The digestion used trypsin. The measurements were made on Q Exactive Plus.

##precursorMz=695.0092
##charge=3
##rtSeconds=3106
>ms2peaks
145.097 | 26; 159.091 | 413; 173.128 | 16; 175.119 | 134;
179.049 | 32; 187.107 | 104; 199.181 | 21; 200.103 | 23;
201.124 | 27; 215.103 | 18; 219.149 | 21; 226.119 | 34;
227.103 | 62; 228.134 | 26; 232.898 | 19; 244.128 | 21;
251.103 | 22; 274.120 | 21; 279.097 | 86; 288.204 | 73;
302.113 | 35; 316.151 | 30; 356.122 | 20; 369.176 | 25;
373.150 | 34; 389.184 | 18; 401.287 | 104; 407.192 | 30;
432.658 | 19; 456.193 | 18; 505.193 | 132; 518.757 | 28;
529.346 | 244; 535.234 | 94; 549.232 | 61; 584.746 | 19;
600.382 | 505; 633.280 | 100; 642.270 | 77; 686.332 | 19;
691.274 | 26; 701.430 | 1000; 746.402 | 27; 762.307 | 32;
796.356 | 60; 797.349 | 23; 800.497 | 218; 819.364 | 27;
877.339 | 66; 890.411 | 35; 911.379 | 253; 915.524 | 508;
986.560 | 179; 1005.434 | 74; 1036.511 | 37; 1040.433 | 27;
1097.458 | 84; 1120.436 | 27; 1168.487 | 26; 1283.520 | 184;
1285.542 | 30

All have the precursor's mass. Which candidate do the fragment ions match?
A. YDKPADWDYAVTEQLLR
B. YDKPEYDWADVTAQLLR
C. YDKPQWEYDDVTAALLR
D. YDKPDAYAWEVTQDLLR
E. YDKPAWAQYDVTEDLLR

B = YDKPEYDWADVTAQLLR.

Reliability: 99%
Marked peaks: 159.091 (imm W), 173.128 (internal VT-CO), 175.119 (y1), 187.107 (internal DV-CO), 200.103 (internal AQ), 201.124 (internal VT), 215.103 (internal DV), 227.103 (internal PE), 244.128 (internal DK), 251.103 (a2), 274.120 (internal DW-CO), 279.097 (b2), 288.204 (y2), 302.113 (internal DW), 316.151 (internal DVT), 373.150 (internal DWA), 389.184 (b3-H2O), 401.287 (y3), 407.192 (b3), 456.193 (b7²⁺), 505.193 (internal PEYD), 529.346 (y4), 549.232 (b8²⁺), 584.746 (b9²⁺), 600.382 (y5), 642.270 (b10²⁺), 691.274 (internal PEYDW), 701.430 (y6), 762.307 (internal PEYDWA), 796.356 (b6), 800.497 (y7), 911.379 (b7), 915.524 (y8), 986.560 (y9), 1097.458 (b8), 1168.487 (b9), 1283.520 (b10)